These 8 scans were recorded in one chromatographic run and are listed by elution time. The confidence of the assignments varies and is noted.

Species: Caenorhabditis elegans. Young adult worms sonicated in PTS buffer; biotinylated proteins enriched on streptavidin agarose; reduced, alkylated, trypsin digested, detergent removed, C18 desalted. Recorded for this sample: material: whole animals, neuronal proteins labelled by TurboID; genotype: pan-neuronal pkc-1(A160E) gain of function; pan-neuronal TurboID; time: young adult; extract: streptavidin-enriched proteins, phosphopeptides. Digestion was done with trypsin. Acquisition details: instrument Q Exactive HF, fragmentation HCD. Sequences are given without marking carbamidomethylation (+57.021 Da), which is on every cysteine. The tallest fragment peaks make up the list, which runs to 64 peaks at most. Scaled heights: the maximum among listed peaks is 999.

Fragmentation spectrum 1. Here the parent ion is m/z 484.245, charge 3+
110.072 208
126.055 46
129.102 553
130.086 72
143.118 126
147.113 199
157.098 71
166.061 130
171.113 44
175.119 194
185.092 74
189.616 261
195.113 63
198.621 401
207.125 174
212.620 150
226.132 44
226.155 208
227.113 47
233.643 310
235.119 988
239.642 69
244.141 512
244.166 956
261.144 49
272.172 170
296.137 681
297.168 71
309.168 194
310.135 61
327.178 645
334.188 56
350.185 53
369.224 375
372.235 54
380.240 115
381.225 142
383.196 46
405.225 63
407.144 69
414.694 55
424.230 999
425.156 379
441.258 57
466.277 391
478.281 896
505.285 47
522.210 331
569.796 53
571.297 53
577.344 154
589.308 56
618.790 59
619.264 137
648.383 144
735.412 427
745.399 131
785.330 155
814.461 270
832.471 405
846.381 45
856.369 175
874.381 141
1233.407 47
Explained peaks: no ion series assigned
Candidate: unknown
Precursor neutral mass: 1449.713 Da

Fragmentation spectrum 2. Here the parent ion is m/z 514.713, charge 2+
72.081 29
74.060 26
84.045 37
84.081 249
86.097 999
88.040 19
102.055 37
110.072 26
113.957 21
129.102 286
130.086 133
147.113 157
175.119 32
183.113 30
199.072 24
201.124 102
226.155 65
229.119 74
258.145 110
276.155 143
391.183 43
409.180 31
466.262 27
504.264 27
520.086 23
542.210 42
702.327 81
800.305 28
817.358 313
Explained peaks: 147.113 is y1, 276.155 is y2, 391.183 is y3, 504.264 is y4, 800.305 is y6, 229.119 is b2, 129.102 is y1-H2O, 130.086 is y1-NH3, 258.145 is y2-H2O, 702.327 is y6-H3PO4, 817.358 is y7-H3PO4, 409.180 is y7-H3PO4²⁺, 201.124 is a2, 84.045 is imm. E-H2O, 84.081 is imm. K-NH3, 86.097 is imm. L/I, 88.040 is imm. D, 102.055 is imm. E
Candidate: IDS(ph)EIDEK
Assignment confidence: secure, 98%
Close rivals: none in contention
Modifications: phosphorylation on S3; Share of listed intensity explained: 89%; Bond coverage: 5 of 7; Source protein: AMPK1_CBM domain-containing protein (CELE_F46H5.7, H2L049); Taxon: Caenorhabditis elegans; Precursor neutral mass: 1027.411 Da

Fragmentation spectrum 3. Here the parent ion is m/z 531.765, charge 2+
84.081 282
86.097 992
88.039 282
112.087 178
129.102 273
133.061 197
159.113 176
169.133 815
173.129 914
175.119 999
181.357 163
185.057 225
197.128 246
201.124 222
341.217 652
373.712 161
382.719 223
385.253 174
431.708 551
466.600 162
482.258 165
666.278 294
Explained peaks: no ion series assigned
Candidate: unidentified
Precursor neutral mass: 1061.515 Da

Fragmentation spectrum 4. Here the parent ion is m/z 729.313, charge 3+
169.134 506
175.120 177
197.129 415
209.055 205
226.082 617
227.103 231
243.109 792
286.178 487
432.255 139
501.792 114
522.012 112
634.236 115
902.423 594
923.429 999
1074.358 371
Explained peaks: 175.120 is y1, 432.255 is y3, 902.423 is y7, 243.109 is b2, 923.429 is y15-H3PO4²⁺, 226.082 is b2-NH3, 634.236 is b10-NH3²⁺, 227.103 is int(PE)
Candidate: NQPEYEDIS(ph)KPEEDKER
Assignment confidence: probable, 85%
Close rivals: something unlisted (outside chance, 15%)
Modifications: phosphorylation on S9; Share of listed intensity explained: 62%; Bond coverage: 4 of 16; Source protein: Cuticle collagen bli-1 (bli-1, Q09457); Taxon: Caenorhabditis elegans; Precursor neutral mass: 2184.917 Da

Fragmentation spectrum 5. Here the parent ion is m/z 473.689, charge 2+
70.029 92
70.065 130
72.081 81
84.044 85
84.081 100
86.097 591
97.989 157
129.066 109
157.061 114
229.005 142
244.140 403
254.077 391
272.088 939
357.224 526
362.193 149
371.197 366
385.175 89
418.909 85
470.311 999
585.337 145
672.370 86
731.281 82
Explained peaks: 731.281 is y5, 84.044 is imm. E-H2O, 84.081 is imm. K-NH3
Candidate: QSKS(ph)CEK
Assignment confidence: outside chance, 35%
Close rivals: something unlisted (favoured, 65%)
Precursor neutral mass: 945.363 Da

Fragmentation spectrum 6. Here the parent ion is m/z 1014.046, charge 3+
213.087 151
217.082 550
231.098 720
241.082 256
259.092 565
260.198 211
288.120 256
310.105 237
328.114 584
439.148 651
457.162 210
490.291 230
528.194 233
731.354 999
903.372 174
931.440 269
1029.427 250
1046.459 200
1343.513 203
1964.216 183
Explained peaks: 260.198 is y2, 490.291 is y4, 1029.427 is y9, 259.092 is b2, 731.354 is y7-H3PO4, 931.440 is y9-H3PO4, 1046.459 is y10-H3PO4, 903.372 is y16-H3PO4²⁺, 241.082 is b2-H2O, 328.114 is b3-H2O, 457.162 is b4-H2O, 528.194 is b5-H2O, 231.098 is a2, 217.082 is int(ES), 288.120 is int(SEA)
Candidate: EESEAEDM(ox)SIRDDDEEDAEGS(ph)DTELK
Assignment confidence: probable, 85%
Close rivals: something unlisted (outside chance, 15%)
Modifications: oxidation on M8 and phosphorylation on S21; Share of listed intensity explained: 80%; Bond coverage: 4 of 25; Source protein: AO13 ankyrin (unc-44, Q17343); Taxon: Caenorhabditis elegans; Precursor neutral mass: 3039.116 Da

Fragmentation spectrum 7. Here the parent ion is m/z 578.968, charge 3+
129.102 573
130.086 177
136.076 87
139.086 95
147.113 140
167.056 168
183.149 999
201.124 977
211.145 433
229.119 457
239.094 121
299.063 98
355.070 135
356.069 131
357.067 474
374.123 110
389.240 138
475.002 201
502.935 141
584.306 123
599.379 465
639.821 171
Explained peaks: 147.113 is y1, 389.240 is y3, 599.379 is y5, 584.306 is y10²⁺, 502.935 is y13³⁺, 229.119 is b2, 129.102 is y1-H2O, 130.086 is y1-NH3, 639.821 is y11-H2O²⁺, 201.124 is a2, 183.149 is int(PI-CO), 211.145 is int(PI)
Candidate: VEPIETGKTT(ph)PILEK
Assignment confidence: uncertain, 55%
Close rivals: VEPIETGKT(ph)TPILEK (outside chance, 20%); VEPIET(ph)GKTTPILEK (outside chance, 15%)
Same sequence; the site is what is uncertain.
Source protein: Nose resistant-to-fluoxetine protein N-terminal domain-containing protein (oac-14, Q19239); Taxon: Caenorhabditis elegans; Precursor neutral mass: 1733.882 Da

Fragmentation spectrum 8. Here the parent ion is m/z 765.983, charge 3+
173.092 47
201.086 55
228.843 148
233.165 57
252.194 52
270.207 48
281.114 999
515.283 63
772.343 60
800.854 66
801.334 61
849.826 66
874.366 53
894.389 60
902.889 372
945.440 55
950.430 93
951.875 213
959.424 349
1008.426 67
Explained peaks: no ion series assigned
Candidate: no confident match
Precursor neutral mass: 2294.927 Da